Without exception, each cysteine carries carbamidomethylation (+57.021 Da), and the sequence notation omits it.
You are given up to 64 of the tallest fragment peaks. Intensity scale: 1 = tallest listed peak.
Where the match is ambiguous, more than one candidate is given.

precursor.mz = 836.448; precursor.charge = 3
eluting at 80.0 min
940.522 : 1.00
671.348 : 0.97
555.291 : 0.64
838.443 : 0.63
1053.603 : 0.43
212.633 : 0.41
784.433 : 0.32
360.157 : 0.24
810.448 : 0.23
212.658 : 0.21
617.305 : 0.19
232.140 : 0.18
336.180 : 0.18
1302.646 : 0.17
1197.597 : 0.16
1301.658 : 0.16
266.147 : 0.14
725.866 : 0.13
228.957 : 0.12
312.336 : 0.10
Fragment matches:
y2 +GR 232.140
y6 671.348
y6^2 336.180
y7 +I 784.433
y9 +GV 940.522
y10 +L 1053.603
b5 555.291
b8 +PSV 838.443
b11 +PFD 1197.597
a8 810.448
internal-PFD 360.157
Ranked matches:
1) SRPVDPSVPFDSK(ac)LGVIPNVEGR: fairly confident, 90%
Modified residues: acetylation on K13 | Formula: C111H179N31O35 | Monoisotopic mass: 2506.3180 Da | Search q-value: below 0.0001 | Species: Homo sapiens

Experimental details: The sample analysed here came from Homo sapiens. Urea lysis, reduction/alkylation, tryptic digestion, acetyl-lysine peptide immunoaffinity enrichment (PTMScan); label-free nanoLC C18 170 min gradient, Q Exactive HF positive-mode DDA top 10. The sample: strain: SGBS; material: differentiating adipocytes (cells); treatment: adipogenic differentiation; extract: acetyl-lysine immunoaffinity enriched peptides. Enzyme used for proteolysis: trypsin. Instrument of acquisition: Q Exactive HF.